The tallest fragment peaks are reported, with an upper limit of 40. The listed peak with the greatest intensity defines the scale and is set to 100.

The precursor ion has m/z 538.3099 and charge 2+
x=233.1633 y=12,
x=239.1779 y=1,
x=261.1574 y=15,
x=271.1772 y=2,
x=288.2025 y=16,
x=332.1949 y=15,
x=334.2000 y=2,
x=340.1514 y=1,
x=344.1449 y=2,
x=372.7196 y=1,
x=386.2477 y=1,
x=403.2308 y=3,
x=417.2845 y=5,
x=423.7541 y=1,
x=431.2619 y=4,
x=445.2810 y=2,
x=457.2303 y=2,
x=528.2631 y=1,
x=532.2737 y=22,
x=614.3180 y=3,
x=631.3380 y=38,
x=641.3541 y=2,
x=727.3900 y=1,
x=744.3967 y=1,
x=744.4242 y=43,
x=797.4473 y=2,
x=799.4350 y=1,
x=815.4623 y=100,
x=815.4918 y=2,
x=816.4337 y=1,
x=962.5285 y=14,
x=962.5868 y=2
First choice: LFALVEDLR
Match confidence: 0.99
Modifications: none
Theoretical neutral mass: 1074.6073 Da
Precursor mass error: -1.9 ppm
Backbone bonds with an ion: 7 of 8
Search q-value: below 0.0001
Protein match: UDP-N-acetylglucosamine 4,6-dehydratase/UDP-D-quinovosamine 4-dehydrogenase (CCNA_03316, A0A0H3CEK5)
Location: 606-614
Protein's organism: Caulobacter vibrioides
Precursor neutral mass: 1074.605 Da
Order taken from the database: L8-R9
Peaks accounted for: 233.1633 = a2, 261.1574 = b2, 271.1772 = y2-NH3, 288.2025 = y2, 332.1949 = b3, 344.1449 = int. VED, 372.7196 = y6^2+, 403.2308 = y3, 417.2845 = a4, 431.2619 = int. FALV, 445.2810 = b4, 457.2303 = int. LVED, 532.2737 = y4, 614.3180 = y5-NH3, 631.3380 = y5, 727.3900 = y6-NH3, 744.4242 = y6, 797.4473 = y7-H2O, 815.4623 = y7, 962.5285 = y8

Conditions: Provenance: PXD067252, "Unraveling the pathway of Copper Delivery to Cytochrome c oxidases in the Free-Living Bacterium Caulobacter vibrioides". Sampled organism(s): Caulobacter vibrioides NA1000. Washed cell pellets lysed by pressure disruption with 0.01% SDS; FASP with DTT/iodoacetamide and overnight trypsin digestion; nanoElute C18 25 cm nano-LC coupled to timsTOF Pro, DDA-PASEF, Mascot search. Sample conditions: strain: NA1000; material: whole cells. Enzyme: trypsin. The instrument was timsTOF Pro.